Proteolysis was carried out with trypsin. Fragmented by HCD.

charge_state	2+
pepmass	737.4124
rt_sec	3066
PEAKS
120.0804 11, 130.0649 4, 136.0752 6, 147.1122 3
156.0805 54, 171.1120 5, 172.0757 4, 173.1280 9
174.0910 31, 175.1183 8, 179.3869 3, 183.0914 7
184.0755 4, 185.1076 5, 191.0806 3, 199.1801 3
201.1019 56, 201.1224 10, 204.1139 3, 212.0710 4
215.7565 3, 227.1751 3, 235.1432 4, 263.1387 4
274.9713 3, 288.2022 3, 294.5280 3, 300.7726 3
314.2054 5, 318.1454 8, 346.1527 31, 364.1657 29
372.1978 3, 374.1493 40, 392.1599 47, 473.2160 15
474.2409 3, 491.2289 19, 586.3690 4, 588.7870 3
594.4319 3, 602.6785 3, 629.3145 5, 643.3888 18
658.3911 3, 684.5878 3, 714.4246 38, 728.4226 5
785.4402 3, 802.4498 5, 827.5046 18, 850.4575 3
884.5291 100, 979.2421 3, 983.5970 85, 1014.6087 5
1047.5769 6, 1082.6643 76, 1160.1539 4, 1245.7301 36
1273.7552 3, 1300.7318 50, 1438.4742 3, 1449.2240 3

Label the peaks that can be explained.
| m/z | ion |
|---|---|
| 136.08 | imm. Y |
| 171.11 | int GL |
| 175.12 | y1 |
| 199.18 | int IL-CO |
| 201.10 | a1 |
| 227.18 | int IL |
| 235.14 | int YV-CO |
| 263.14 | int YV |
| 288.20 | y2 |
| 364.17 | a2 |
| 374.15 | b2-H2O |
| 392.16 | b2 |
| 473.22 | b3-H2O |
| 491.23 | b3 |
| 586.37 | y5 |
| 643.39 | y6 |
| 714.42 | y7 |
| 827.50 | y8 |
| 884.53 | y9 |
| 983.60 | y10 |
| 1082.66 | y11 |
| 1245.73 | y12 |

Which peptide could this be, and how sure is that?
- [Acetyl]-WYVVGLAGNAILR, 99%

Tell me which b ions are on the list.
b2 and b3.

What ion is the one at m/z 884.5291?
At m/z 884.5291 the ion is y9, which denotes the last 9 residues (GLAGNAILR), charge 1+.

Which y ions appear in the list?
y1, y2, y5, y6, y7, y8, y9, y10, y11 and y12.

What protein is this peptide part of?
Neutrophil gelatinase-associated lipocalin (LCN2, P80188), residues 51 to 63.